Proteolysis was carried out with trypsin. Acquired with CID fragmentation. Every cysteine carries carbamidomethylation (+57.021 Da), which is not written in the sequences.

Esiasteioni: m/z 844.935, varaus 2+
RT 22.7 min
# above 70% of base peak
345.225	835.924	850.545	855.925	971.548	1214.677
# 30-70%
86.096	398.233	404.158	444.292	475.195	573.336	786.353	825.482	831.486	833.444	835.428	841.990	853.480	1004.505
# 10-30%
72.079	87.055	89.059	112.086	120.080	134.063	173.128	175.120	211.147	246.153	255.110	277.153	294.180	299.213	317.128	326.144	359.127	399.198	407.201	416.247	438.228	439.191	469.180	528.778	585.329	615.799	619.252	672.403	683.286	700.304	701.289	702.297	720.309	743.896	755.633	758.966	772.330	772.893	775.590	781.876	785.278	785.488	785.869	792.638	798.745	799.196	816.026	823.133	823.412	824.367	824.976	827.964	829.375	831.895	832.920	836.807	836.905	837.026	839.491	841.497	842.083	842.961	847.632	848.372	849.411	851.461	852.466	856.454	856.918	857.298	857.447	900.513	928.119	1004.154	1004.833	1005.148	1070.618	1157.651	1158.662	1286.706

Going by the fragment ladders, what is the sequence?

Since the precursor at m/z 844.935 has charge 2+, its neutral mass is 1687.855 Da.

From the C-terminus, the y series, with water plus one proton (19.018) as its origin:
y1 175.120: +156.102 = R
y3 345.225: +170.105 = a gap that could be A + V, or G + L/I
y4 444.292: +99.067 = V
y5 573.336: +129.044 = E
y6 672.403: +99.067 = V
y7 785.488: +113.085 = L/I
y8 900.513: +115.025 = D
y9 971.548: +71.035 = A
y10 1070.618: +99.070 = V
y11 1157.651: +87.033 = S
y12 1214.677: +57.026 = G
From the last y ion to the whole peptide (MH+): 474.19 = a gap, left open

b series, reading in from the N-terminus, initial value a proton (1.007):
b 317.128: +316.121 = a gap that could be C(+57.02) + R
b 404.158: +87.030 = S
b 475.195: +71.037 = A
b 619.252: +144.057 = a gap that could be G + S

Combined: <316.121>SAGSVADLVEV<170.105>R. These steps give only the mass of each gap. L stands for leucine or isoleucine, which have the same mass.

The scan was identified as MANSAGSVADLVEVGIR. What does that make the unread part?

316.121 = MAN (calculated 316.121)
170.105 = GI (calculated 170.106)
Peptide mass: 1687.856 Da (calculated).

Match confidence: 0.99
Ion assignments:
y(9): 971.55
y(12): 1214.68
precursor-H2O^2: 835.92
y(3): 345.23
b(5): 475.20
y(5): 573.34
y(4): 444.29
imm(L/I): 86.10
b(4): 404.16
y(8): 900.51
b(9)-NH3: 772.33
y(1): 175.12
b(8)-H2O: 700.30
imm(N): 87.06
b(7): 619.25
y(15)^2: 743.90
y(7): 785.49
y(11) iso1: 1158.66
imm(V): 72.08
y(11): 1157.65
b(3): 317.13
y(6): 672.40
y(10): 1070.62
imm(R-NH3): 112.09
b(8)-NH3: 701.29